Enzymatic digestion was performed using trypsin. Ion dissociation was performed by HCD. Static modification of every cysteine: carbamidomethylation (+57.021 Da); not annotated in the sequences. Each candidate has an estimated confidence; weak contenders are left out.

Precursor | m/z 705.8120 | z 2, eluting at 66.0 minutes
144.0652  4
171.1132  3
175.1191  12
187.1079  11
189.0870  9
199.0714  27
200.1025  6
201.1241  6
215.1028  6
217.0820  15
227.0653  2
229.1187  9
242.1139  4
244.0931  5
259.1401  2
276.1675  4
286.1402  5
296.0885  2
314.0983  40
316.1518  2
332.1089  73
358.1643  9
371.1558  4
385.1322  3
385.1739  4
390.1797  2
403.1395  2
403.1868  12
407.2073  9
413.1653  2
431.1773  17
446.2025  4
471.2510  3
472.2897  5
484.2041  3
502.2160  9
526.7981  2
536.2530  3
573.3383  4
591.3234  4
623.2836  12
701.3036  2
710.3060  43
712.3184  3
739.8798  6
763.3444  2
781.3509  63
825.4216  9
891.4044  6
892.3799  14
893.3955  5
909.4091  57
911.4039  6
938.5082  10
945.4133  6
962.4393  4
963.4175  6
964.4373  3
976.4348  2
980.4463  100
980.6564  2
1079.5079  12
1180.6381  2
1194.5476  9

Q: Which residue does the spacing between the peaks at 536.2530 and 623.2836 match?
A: They sit 87.0306 apart, and that matches serine (S) (residue mass 87.0320).

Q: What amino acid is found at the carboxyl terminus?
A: Arginine [R].

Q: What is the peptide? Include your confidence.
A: DTDVAQASSEMTR (almost certain, 99%)

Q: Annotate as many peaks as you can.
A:
171.1132  VA internal
175.1191  y1
187.1079  DV-CO internal
189.0870  a2
199.0714  b2-H2O
200.1025  AQ internal
215.1028  DV internal
217.0820  b2
259.1401  y2-NH3
276.1675  y2
286.1402  DVA internal
314.0983  b3-H2O
316.1518  TDV internal
332.1089  b3
390.1797  y3-NH3
407.2073  y3
413.1653  b4-H2O
431.1773  b4
446.2025  y8-H2O++
484.2041  b5-H2O
502.2160  b5
536.2530  y4
623.2836  y5
701.3036  b7
710.3060  y6
763.3444  y7-H2O
781.3509  y7
891.4044  y8-H2O
892.3799  y8-NH3
909.4091  y8
962.4393  y9-H2O
963.4175  y9-NH3
980.4463  y9
1079.5079  y10
1194.5476  y11

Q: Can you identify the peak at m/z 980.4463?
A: The ion at m/z 980.4463 is y9, corresponding to the last 9 residues (AQASSEMTR), charge 1+.

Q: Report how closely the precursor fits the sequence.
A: The deviation from the calculated m/z of 705.8119 is +0.1 ppm.